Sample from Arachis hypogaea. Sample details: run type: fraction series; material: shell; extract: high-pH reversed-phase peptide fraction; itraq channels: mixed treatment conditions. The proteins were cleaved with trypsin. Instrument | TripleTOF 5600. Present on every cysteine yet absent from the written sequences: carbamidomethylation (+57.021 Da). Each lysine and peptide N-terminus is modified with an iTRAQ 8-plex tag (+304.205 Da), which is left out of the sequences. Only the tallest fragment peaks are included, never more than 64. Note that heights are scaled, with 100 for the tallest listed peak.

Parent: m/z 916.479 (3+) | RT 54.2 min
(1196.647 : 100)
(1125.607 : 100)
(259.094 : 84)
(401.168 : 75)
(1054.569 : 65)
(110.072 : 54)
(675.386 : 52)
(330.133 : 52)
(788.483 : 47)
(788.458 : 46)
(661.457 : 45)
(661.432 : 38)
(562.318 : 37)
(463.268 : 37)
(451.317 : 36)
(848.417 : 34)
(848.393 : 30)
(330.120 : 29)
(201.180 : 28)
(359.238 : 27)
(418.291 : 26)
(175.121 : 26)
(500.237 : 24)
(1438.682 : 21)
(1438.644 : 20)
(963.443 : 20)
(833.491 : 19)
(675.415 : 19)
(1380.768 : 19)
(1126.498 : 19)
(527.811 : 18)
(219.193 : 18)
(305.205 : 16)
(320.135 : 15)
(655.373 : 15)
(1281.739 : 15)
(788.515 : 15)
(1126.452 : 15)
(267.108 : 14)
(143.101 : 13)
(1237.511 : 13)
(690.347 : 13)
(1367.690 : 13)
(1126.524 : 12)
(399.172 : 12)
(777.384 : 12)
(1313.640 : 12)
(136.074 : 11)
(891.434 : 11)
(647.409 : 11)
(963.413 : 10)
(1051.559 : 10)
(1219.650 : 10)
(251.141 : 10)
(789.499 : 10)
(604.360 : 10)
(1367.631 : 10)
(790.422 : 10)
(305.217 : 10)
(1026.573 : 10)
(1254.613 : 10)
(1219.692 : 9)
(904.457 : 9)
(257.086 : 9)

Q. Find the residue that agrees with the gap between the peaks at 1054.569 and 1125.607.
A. With a residue mass of 71.037, alanine (A) matches the gap of 71.038.

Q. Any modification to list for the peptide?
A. No modifications to list.

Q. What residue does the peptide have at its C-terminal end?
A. R (arginine).

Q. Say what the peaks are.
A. 110.07 imm H | 136.07 imm Y | 175.12 y1 | 267.11 int HE | 359.24 y3 | 463.27 b6(2+) | 562.32 b3 | 655.37 b10(2+) | 675.39 b4 | 690.35 y6 | 777.38 y7 | 788.48 b5 | 848.42 y8 | 963.44 y9 | 1054.57 b7 | 1125.61 b8 | 1126.50 y10 | 1196.65 b9 | 1237.51 y11-NH3 | 1367.63 y12 | 1380.77 b11 | 1438.68 y13

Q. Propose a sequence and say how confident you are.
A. AGELIHEAAIALQYDASSEDIAR, probability 99%

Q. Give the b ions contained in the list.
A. b3, b4, b5, b6, b7, b8, b9, b10 and b11.